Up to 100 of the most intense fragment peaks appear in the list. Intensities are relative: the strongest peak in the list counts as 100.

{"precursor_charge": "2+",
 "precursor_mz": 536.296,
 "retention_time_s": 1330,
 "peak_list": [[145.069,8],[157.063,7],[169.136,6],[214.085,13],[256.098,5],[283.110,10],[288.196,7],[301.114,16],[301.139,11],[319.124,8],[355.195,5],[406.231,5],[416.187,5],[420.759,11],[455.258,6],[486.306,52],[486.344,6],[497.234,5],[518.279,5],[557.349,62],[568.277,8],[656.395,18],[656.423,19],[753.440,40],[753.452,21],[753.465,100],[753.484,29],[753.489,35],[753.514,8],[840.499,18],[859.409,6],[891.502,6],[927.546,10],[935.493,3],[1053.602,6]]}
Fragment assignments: 288.196 is y2 +IR, 486.306 is y4 +PT, 557.349 is y5 +A, 656.395 is y6 +V, 753.465 is y7 +P, 840.499 is y8 +S, 420.759 is y8++, 927.546 is y9 +S, 319.124 is b4, 416.187 is b5 +P, 455.258 is y9-H2O++, 214.085 is b3-H2O, 301.114 is b4-H2O, 497.234 is b6-H2O, 568.277 is b7-H2O, 355.195 is int SPVA
First choice: SGSSPVAPTIR - 99%
Modifications: none; Backbone bonds with an ion: 7 of 10; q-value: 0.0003; Neutral mass: 1070.577 Da; Order not shown by the fragments: S1-G2, P8-T9, I10-R11

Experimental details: Species listed for the study: Arabidopsis thaliana and Zea mays. For digestion, trypsin was used. Source instrument: TripleTOF 5600.